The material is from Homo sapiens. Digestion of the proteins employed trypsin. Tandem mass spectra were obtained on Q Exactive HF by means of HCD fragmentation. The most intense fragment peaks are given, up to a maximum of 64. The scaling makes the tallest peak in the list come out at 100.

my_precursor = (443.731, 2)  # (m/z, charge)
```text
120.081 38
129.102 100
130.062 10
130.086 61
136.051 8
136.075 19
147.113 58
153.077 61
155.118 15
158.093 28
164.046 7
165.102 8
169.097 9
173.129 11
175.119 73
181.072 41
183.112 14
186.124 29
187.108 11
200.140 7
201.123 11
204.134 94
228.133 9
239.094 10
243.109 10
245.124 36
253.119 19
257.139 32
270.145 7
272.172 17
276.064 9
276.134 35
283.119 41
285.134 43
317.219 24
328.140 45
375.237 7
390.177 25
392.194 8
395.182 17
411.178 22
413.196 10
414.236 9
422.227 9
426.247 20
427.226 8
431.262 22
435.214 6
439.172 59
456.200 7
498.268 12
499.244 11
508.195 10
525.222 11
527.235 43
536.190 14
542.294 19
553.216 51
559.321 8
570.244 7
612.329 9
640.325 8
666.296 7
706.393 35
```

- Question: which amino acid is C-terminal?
  K, that is, lysine.

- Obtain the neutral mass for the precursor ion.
  Computed: 885.447 Da. Method: (m/z − 1.00728) × 2.

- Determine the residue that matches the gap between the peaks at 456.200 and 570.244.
  Peak-to-peak difference 114.044; matches asparagine (N), residue mass 114.043.

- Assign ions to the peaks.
  147.11 y1 +K; 204.13 y2 +G; 317.22 y3 +L; 431.26 y4 +N; 559.32 y5 +Q; 706.39 y6 +F; 181.07 b1 +[+43.0058]-H; 328.14 b2 +F; 456.20 b3 +Q; 570.24 b4 +N; 129.10 y1-H2O; 130.09 y1-NH3; 186.12 y2-H2O; 187.11 y2-NH3; 414.24 y4-NH3; 542.29 y5-NH3; 439.17 b3-NH3; 553.22 b4-NH3; 666.30 b5-NH3; 153.08 a1; 435.21 precursor-NH3^2+; 200.14 int(NL-CO); 228.13 int(NL); 243.11 int(QN); 276.13 int(FQ); 390.18 int(FQN); 120.08 imm F

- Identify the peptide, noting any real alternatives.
  [+43.0058]-HFQNLGK
Match probability: 90%

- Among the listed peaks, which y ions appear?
  y1, y2, y3, y4, y5 and y6.

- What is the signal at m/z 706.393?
  That peak, m/z 706.393, is y6: the last 6 residues (FQNLGK), charge 1+.

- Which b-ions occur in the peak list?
  b1, b2, b3 and b4.